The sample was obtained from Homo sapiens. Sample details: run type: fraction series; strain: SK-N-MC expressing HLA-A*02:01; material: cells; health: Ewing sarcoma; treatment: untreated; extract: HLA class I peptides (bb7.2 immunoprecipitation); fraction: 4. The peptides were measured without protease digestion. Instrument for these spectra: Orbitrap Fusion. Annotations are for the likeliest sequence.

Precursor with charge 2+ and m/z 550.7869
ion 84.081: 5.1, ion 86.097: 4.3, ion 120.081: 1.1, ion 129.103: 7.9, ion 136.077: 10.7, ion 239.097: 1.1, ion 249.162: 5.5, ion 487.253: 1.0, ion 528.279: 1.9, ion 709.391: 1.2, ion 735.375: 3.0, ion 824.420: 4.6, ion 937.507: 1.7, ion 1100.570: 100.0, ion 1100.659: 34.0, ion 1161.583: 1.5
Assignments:
imm(Y): 136.077
a2: 249.162
imm(K-17): 84.081
y7: 824.420
imm(L/I): 86.097
y8: 937.507
y6: 709.391
imm(F): 120.081
Top candidate: YLDKEFSKA
Certainty: 0.75
Close rivals: YIDFVPYIA, probability 0.10
The evidence is split between these peptides.